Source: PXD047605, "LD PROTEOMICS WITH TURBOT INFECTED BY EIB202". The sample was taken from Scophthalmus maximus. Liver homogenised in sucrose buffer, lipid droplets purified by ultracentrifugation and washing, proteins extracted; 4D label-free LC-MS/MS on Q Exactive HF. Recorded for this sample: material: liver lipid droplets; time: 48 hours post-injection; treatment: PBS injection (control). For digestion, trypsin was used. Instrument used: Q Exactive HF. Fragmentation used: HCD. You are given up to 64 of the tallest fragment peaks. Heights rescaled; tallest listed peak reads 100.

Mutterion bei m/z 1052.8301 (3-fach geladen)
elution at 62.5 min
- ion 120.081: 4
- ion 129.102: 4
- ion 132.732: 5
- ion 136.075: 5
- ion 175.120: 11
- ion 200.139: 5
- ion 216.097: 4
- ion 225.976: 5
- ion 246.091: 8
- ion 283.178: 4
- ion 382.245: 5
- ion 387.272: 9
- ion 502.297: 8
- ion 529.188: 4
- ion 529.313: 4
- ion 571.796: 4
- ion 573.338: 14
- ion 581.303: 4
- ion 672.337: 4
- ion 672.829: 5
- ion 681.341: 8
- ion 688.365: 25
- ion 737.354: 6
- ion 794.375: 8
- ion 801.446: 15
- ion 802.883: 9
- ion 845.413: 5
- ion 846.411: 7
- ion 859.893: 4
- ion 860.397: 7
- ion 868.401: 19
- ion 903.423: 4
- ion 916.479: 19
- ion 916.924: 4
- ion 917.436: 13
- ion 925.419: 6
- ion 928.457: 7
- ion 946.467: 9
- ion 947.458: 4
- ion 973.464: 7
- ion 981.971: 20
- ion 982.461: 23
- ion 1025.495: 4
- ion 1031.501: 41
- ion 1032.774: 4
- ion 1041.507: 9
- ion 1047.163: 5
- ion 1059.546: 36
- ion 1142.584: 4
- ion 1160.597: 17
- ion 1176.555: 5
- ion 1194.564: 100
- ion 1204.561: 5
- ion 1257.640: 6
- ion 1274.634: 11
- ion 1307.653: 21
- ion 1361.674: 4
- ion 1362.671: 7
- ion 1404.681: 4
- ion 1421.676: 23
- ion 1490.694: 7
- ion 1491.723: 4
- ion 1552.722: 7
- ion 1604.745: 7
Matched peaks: 175.120 is y1, 387.272 is y3, 502.297 is y4, 573.338 is y5, 688.365 is y6, 801.446 is y7, 916.479 is y8, 1031.501 is y9, 1194.564 is y10, 1307.653 is y11, 1421.676 is y12, 1552.722 is y13, 283.178 is b2, 382.245 is b3, 529.313 is b4, 845.413 is b7, 946.467 is b8, 1059.546 is b9, 1160.597 is b10, 1274.634 is b11, 1361.674 is b12, 681.341 is b12(2+), 1490.694 is b13, 1604.745 is b14, 802.883 is b14(2+), 868.401 is b15(2+), 925.419 is b16(2+), 981.971 is b17(2+), 1176.555 is y10-H2O, 1404.681 is y12-NH3, 928.457 is b8-H2O, 1142.584 is b10-H2O, 571.796 is b10-H2O(2+), 672.337 is b12-H2O(2+), 672.829 is b12-NH3(2+), 737.354 is b13-NH3(2+), 794.375 is b14-NH3(2+), 859.893 is b15-NH3(2+), 916.924 is b16-NH3(2+), 973.464 is b17-NH3(2+), 1047.163 is prec-NH3(3+), 216.097 is int TN, 246.091 is int NM, 120.081 is imm. F, 136.075 is imm. Y, 860.397 is b15-NH3(2+) iso1, 1362.671 is b12 iso1
Assignment: (+57.02)-KPVFSNDTITNSENMNIYDDIDADVLR
Assignment confidence: low
Runners-up: K(+57.02)PVFSNDTITNSENMNIYDDIDADVLR - very low
The fragments leave the site open.